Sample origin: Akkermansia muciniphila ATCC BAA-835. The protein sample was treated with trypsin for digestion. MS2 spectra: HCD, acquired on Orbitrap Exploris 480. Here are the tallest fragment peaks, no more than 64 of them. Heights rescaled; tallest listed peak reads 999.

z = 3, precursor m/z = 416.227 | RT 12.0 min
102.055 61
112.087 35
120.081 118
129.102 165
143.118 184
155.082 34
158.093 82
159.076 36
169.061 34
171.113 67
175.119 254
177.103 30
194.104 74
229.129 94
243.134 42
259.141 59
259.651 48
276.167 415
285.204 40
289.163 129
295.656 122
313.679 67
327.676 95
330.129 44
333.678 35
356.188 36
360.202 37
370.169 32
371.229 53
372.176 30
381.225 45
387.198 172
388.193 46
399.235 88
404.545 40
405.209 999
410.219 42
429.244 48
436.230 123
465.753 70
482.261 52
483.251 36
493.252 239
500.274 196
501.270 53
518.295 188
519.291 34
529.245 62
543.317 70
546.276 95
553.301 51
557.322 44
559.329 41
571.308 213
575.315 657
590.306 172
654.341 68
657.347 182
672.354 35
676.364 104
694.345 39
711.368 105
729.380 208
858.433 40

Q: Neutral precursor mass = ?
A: Neutral mass = 3 × (m/z − 1.00728) = 1245.659 Da.

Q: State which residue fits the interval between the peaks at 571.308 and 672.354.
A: gap=101.046; residue=threonine (T); residue mass=101.048

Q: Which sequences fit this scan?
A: KLEEATGIETR 99%

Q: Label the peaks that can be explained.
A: 102.055 is E immonium; 112.087 is R-NH3 immonium; 143.118 is GI-CO internal; 158.093 is y1-NH3; 159.076 is TG internal; 171.113 is GI internal; 175.119 is y1; 194.104 is y3-H2O++; 243.134 is LE internal; 259.141 is y2-NH3; 259.651 is y4++; 276.167 is y2; 327.676 is b6-H2O++; 330.129 is EEA internal; 356.188 is b7-H2O++; 371.229 is b3; 372.176 is LEE internal; 387.198 is y3-H2O; 405.209 is y3; 410.219 is parent-H2O+++; 482.261 is b4-H2O; 500.274 is b4; 501.270 is y4-NH3; 518.295 is y4; 543.317 is a5; 553.301 is b5-H2O; 571.308 is b5; 575.315 is y5; 654.341 is b6-H2O; 672.354 is b6; 676.364 is y6; 711.368 is b7-H2O; 729.380 is b7; 858.433 is y8-H2O

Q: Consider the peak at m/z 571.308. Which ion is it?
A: The signal at m/z 571.308 is annotated b5: the first 5 residues (KLEEA), charge 1+.

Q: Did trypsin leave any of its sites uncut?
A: After K1; 1 in total.

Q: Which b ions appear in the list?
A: b3, b4, b5, b6 and b7.

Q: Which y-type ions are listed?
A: y1, y2, y3, y4, y5 and y6.